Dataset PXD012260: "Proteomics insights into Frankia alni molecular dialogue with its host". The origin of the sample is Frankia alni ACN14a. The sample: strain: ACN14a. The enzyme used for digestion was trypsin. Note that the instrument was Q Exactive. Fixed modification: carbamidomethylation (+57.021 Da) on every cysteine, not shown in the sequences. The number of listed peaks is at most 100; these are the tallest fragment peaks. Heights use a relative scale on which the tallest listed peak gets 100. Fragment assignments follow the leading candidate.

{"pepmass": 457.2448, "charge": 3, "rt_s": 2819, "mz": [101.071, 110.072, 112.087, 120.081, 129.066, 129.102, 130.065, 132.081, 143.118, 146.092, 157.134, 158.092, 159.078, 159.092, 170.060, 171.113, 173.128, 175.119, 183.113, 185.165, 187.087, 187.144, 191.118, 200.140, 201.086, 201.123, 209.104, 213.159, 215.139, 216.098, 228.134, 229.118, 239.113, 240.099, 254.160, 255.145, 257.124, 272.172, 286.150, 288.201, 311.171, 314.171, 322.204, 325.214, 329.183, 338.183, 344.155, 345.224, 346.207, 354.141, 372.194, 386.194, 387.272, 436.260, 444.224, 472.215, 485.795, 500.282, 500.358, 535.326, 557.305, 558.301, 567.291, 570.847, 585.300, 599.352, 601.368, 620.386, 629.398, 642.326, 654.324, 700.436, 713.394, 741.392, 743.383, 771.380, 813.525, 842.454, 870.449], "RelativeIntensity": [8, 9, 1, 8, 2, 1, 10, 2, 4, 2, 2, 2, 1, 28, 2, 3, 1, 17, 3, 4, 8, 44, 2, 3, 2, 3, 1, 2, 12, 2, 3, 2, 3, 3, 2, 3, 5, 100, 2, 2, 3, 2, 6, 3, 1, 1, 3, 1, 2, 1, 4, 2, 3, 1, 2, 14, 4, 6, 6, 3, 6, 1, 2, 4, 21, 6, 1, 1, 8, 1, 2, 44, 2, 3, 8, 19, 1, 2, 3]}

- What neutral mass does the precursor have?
  Result 1368.713 Da; calc: (m/z − 1.00728) × 3.

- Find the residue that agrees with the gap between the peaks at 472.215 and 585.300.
  A gap of 113.085 fits leucine or isoleucine (L/I), residue mass 113.084.

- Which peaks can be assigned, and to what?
  175.119 is y1+ +R, 272.172 is y2+ +P, 500.282 is y4+ +LD, 599.352 is y5+ +V, 286.150 is b2+ +ER, 472.215 is b4+ +GE, 585.300 is b5+ +L, 771.380 is b6+ +W, 386.194 is b6++, 870.449 is b7+ +V, 158.092 is y1-NH3+, 254.160 is y2-H2O+, 255.145 is y2-NH3+, 567.291 is b5-H2O+, 444.224 is a4+, 557.305 is a5+, 743.383 is a6+, 842.454 is a7+, 185.165 is int VL-CO, 201.123 is int LD-CO, 213.159 is int VL, 229.118 is int LD, 112.087 is imm R-NH3, 159.092 is imm W

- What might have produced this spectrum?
  ERGELWVLDPR
Confidence: 0.99
Other contenders: none found
Likely also present: TLAEIVLR, 2+, precursor 457.79. Ions: 215.139 is b2+, 288.201 is y2+, 387.272 is y3+, 500.358 is y4+, 629.398 is y5+, 700.436 is y6+, 813.525 is y7+